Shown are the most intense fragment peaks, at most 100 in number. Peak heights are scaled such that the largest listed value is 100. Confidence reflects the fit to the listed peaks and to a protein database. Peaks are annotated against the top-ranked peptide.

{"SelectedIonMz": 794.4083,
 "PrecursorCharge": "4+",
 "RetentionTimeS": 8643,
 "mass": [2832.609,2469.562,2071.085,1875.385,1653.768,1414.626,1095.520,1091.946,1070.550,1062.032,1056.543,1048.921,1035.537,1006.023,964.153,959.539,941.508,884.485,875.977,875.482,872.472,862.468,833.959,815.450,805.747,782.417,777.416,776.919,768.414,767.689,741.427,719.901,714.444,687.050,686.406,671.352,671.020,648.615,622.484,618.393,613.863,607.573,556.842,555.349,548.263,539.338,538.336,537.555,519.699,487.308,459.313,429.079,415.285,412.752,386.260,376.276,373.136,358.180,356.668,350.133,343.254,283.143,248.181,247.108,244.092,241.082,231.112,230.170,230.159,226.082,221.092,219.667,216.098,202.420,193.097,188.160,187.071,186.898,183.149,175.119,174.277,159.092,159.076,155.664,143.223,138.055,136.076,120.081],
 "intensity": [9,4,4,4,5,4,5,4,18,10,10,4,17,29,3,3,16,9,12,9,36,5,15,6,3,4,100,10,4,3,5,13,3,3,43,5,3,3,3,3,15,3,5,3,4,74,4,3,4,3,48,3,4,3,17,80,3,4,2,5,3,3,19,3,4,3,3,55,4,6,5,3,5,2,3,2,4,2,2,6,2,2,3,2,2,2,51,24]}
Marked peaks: y(1) +K(tmt) at 376.276 | y(2) +Y at 539.338 | y(3) +F at 686.406 | y(4) +E at 815.450 | y(5) +G at 872.472 | y(6) +Y at 1035.537 | b(2) +TK(tmt) at 459.313 | b(2)^2 at 230.159 | b(7)^2 at 556.842 | b(8)^2 +N at 613.863 | b(10)^2 +PD at 719.901 | b(11)^2 +D at 777.416 | b(12)^2 +I at 833.959 | b(13)^2 +T at 884.485 | b(14)^2 +N at 941.508 | b(15)^2 +E at 1006.023 | b(15)^3 at 671.020 | b(16)^2 +E at 1070.550 | b(11)-H2O^2 at 768.414 | b(13)-H2O^2 at 875.482 | b(13)-NH3^2 at 875.977 | b(16)-NH3^2 at 1062.032 | internal GE-CO at 159.076 | internal GE at 187.071 | internal YG-CO at 193.097 | internal TN at 216.098 | internal YG at 221.092 | internal NE-H2O at 226.082 | internal NE at 244.092 | internal EYG at 350.133 | internal NEE at 373.136 | imm. F at 120.081 | imm. Y at 136.076 | imm. W at 159.092 | tag ion at 230.170 | b(15)^3+i at 671.352
First choice: TK(tmt)PIWTRNPDDITNEEYGEFYK(tmt)
P(correct): 99%
PTMs: a TMT 6/10/11-plex tag on K2 and a TMT 6/10/11-plex tag on K22 | Formula: C139[13C]8H218N32[15N]2O44 | Calculated monoisotopic mass: 3173.6075 Da | Precursor mass error: -1.1 ppm | Explained intensity: 77% | Bond coverage: 15 of 21 | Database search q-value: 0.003 | Observed mass: 3173.604 Da | Residues the ladder does not order: T1-K2, P3-R7, P9-D10

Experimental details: The sample was obtained from Homo sapiens. Conditions of this sample: material: lung tissue; clinical group: never-smoker lung adenocarcinoma without EGFR or ALK alteration; extract: tryptic peptides, high-pH reversed-phase fraction, global proteome; fraction: 8. Digested with trypsin. Spectra were acquired by HCD fragmentation; the instrument was Q Exactive.